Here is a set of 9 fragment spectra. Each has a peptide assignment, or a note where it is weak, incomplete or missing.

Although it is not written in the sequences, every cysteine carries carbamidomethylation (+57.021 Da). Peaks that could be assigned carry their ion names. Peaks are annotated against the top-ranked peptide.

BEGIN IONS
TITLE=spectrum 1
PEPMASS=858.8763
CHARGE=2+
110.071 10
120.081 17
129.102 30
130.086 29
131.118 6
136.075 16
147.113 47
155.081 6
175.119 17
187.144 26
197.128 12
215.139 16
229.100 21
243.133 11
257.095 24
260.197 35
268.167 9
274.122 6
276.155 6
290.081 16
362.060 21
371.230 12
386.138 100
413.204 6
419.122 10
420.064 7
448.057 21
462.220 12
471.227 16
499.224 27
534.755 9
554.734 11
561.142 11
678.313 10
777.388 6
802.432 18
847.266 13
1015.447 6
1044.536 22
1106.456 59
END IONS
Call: no peptide assigned
Precursor neutral mass: 1715.738 Da

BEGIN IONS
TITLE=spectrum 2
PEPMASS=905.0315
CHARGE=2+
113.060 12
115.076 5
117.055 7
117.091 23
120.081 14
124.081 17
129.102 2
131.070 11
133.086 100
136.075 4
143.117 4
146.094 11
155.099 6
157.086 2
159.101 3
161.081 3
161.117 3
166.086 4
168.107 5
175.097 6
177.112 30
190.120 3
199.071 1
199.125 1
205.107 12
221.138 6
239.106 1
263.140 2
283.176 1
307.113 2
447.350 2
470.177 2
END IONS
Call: no confident match
Precursor neutral mass: 1808.048 Da

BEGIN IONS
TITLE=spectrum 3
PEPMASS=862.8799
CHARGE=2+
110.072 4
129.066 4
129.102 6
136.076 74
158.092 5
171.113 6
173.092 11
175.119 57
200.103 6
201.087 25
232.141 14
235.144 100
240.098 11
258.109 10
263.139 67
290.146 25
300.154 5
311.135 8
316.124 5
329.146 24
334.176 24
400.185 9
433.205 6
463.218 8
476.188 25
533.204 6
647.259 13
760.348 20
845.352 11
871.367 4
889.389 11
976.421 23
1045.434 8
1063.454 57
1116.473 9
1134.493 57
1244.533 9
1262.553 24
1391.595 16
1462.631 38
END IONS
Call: none found
Precursor neutral mass: 1723.745 Da

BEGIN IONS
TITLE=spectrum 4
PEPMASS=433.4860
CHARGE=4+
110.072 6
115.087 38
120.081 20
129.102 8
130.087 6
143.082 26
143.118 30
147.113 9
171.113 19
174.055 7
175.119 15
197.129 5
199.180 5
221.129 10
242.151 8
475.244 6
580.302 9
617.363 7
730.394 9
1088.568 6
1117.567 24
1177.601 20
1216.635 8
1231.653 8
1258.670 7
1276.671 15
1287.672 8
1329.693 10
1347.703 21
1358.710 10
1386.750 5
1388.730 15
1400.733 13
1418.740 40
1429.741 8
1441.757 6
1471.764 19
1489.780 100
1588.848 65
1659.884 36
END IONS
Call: no reliable match
Precursor neutral mass: 1729.915 Da

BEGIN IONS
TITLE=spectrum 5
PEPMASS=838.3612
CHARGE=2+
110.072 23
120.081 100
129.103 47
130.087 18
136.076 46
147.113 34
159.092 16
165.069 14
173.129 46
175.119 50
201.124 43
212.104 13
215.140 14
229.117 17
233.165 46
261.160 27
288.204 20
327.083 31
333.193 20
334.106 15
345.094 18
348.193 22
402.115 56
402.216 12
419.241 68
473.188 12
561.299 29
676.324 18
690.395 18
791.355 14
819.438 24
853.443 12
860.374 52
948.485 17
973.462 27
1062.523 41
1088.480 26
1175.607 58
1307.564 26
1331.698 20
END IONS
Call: not identified
Precursor neutral mass: 1674.708 Da

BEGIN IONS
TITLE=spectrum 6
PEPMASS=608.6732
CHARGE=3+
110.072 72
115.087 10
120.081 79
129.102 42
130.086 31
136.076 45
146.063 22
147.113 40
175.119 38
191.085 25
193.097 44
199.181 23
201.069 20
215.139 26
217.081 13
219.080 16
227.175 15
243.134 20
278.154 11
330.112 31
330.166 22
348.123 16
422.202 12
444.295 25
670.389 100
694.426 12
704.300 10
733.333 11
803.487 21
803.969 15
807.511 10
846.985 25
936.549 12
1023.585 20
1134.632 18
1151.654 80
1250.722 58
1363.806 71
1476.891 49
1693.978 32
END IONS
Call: unknown
Precursor neutral mass: 1822.998 Da

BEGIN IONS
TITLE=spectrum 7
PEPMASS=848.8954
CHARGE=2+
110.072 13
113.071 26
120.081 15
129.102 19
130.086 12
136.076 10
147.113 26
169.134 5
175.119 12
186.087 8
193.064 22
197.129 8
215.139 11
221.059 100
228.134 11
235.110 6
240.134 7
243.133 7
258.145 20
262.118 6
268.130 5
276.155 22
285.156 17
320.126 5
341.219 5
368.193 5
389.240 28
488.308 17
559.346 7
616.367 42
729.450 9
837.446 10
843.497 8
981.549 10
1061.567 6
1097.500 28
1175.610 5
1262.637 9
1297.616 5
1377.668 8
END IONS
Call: no reliable match
Precursor neutral mass: 1695.776 Da

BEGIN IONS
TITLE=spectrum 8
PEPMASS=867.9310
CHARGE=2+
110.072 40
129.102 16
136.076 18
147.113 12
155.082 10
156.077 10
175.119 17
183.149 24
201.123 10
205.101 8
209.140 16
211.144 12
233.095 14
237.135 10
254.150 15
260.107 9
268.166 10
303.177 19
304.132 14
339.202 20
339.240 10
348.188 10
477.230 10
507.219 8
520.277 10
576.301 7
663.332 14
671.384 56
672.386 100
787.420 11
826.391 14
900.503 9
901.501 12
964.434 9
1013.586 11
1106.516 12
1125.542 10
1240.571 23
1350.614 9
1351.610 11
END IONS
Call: not identified
Precursor neutral mass: 1733.847 Da

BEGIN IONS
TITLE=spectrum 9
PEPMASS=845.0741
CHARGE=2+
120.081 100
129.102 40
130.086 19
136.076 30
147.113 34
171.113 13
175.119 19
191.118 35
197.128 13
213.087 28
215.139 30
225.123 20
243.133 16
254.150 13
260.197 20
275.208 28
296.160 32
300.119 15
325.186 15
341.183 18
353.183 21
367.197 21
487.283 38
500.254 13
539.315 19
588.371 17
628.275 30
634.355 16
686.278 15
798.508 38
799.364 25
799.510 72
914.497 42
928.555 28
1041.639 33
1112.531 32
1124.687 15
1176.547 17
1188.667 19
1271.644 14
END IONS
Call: no reliable match
Precursor neutral mass: 1688.134 Da

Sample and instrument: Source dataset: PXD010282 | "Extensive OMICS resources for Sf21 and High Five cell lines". The study's record names Spodoptera frugiperda and Trichoplusia ni. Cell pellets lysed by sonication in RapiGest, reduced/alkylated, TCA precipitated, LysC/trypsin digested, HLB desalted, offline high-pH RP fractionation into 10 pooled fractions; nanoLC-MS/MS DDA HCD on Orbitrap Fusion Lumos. The digestion used trypsin. Note that fragments of known charge are reported as if singly charged.